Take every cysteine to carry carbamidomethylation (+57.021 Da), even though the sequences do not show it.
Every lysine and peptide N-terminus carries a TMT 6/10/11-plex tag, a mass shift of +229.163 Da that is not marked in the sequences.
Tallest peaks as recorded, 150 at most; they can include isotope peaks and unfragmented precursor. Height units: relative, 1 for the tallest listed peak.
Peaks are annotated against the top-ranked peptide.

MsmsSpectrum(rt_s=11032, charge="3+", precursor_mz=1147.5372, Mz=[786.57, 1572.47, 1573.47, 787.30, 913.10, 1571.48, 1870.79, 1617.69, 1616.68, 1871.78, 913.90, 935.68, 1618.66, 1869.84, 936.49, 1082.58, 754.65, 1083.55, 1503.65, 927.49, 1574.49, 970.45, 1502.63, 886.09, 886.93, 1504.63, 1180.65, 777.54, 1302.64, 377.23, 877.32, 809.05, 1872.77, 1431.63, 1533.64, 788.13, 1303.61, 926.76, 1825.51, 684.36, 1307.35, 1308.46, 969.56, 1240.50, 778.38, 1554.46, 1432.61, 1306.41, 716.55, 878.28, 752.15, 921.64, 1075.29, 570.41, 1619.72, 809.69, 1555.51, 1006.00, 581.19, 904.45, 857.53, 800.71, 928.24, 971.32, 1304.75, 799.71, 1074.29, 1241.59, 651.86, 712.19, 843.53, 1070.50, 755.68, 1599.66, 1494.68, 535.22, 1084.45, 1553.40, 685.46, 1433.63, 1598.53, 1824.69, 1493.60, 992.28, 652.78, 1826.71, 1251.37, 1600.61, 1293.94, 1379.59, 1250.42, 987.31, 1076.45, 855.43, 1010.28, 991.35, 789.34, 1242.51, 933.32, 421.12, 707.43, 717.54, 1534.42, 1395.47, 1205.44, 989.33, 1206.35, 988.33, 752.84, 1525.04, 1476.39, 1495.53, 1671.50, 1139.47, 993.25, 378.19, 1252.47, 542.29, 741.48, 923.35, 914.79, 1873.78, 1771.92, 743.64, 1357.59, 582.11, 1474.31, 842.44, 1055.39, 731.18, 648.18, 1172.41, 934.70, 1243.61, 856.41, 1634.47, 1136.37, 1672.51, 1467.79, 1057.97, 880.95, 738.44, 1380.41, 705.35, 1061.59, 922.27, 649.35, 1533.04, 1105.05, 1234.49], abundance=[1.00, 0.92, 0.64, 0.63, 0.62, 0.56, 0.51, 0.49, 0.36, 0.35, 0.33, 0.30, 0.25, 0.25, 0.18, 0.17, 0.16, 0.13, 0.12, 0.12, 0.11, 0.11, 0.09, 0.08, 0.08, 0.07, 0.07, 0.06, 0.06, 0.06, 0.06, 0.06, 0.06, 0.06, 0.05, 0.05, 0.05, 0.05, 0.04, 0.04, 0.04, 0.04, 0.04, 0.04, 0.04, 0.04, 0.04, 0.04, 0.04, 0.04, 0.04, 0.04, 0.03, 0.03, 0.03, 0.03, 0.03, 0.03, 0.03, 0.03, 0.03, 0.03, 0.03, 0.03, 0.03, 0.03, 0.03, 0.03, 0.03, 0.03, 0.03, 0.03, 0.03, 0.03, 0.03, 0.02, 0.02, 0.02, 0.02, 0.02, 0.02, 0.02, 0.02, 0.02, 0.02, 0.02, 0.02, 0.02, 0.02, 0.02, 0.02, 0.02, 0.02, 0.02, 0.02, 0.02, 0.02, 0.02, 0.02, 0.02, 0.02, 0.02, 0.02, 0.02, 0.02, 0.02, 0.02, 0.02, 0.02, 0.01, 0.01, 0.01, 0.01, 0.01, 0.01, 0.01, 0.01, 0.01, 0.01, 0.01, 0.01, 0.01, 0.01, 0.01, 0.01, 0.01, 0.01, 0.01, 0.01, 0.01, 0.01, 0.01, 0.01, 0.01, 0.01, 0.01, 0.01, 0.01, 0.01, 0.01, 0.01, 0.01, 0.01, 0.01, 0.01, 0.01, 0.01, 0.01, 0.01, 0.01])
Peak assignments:
y5 581.19
y6 712.19
y10 1074.29
y12 1306.41
y15 1571.48
y15(2+) 786.57
y18 1824.69
y18(2+) 913.10
b1 377.23
b4 684.36
b10 1082.58
b12 1302.64
b13 1431.63
b15 1616.68
b18 1869.84
b18(2+) 935.68
y15-NH3 1554.46
b15-NH3 1599.66
b30-H2O(2+) 1493.60
b14 or b30(2+) 1502.63
b1 iso1 378.19
y5 iso1 582.11
b4 iso1 685.46
b10 iso1 1083.55
b12 iso1 1303.61
b13 iso1 1432.61
y15-NH3 iso1 1555.51
b15-NH3 iso1 1600.61
ID: FPPLGGGGGIGYEANPGVPPATMSGSMMGSDM[Oxidation]R 50% / FPPLGGGGGIGYEANPGVPPATMSGSMM[Oxidation]GSDMR 35% / FPPLGGGGGIGYEANPGVPPATMSGSM[Oxidation]MGSDMR 10%
Localization is not certain.
Source protein: Splicing factor, proline- and glutamine-rich (SFPQ, P23246)
Residues: 631-663
Protein's organism: Homo sapiens

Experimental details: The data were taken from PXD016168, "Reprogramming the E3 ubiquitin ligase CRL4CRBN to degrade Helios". Sample source (organism): Homo sapiens. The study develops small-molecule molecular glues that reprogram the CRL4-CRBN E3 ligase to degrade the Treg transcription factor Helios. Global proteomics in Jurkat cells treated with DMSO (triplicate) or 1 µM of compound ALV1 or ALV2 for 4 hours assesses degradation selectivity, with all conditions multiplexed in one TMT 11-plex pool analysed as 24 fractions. Conditions of this sample: run type: fraction series; strain: Jurkat; material: cells; health: T-cell acute lymphoblastic leukemia cell line; time: 4 hours; tmt channels: vehicle (DMSO) x3, ALV1 1 µM, ALV2 1 µM; fraction: 4. The enzyme used for digestion was trypsin. Data were collected with CID fragmentation on Orbitrap Fusion Lumos. Expect fragment mass errors of up to 0.5 m/z.